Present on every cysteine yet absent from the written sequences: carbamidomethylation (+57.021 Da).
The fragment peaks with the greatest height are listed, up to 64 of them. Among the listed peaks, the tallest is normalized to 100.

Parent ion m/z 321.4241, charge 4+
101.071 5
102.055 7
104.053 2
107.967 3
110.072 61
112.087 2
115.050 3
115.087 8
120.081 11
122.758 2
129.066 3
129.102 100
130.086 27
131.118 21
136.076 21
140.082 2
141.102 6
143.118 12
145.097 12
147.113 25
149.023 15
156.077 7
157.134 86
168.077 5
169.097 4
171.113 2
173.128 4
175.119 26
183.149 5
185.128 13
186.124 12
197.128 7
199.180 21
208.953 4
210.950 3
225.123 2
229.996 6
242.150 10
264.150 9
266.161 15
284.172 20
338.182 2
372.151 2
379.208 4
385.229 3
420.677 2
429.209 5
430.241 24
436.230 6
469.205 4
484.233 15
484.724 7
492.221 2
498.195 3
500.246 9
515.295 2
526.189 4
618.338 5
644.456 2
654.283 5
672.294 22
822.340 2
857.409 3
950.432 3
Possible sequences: {"ALLQGKGDSEHK": "99%"}
Molecular formula: C54H91N17O19
Monoisotopic mass: 1281.6677 Da
Explained intensity: 57%
Bond coverage: 6 of 11
Species: Mus musculus
Order not fixed by the main ion series: A1-L2, L3-Q4, G5-K6, G7-D8, S9-E10
Peak assignments:
101.071 5 Q immonium
102.055 7 E immonium
104.053 2 none
107.967 3 none
110.072 61 H immonium
112.087 2 none
115.050 3 none
115.087 8 none
120.081 11 none
122.758 2 none
129.066 3 none
129.102 100 y1-H2O
130.086 27 y1-NH3
131.118 21 none
136.076 21 none
140.082 2 none
141.102 6 none
143.118 12 none
145.097 12 none
147.113 25 y1
149.023 15 none
156.077 7 none
157.134 86 a2
168.077 5 none
169.097 4 none
171.113 2 none
173.128 4 none
175.119 26 none
183.149 5 none
185.128 13 b2
186.124 12 none
197.128 7 none
199.180 21 none
208.953 4 none
210.950 3 none
225.123 2 none
229.996 6 none
242.150 10 none
264.150 9 none
266.161 15 y2-H2O
284.172 20 y2
338.182 2 none
372.151 2 none
379.208 4 none
385.229 3 none
420.677 2 none
429.209 5 y8++
430.241 24 none
436.230 6 none
469.205 4 none
484.233 15 y9-H2O++
484.724 7 y9-NH3++
492.221 2 none
498.195 3 none
500.246 9 y4
515.295 2 none
526.189 4 none
618.338 5 none
644.456 2 none
654.283 5 y6-H2O
672.294 22 y6
822.340 2 none
857.409 3 y8
950.432 3 none

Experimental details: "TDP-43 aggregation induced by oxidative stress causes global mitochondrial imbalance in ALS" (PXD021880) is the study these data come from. Sampled organism(s): Mus musculus. The enzyme used for digestion was trypsin. Recorded on Q Exactive HF. The peak lists were processed by MaxQuant, which moves fragments of known charge to their 1+ m/z.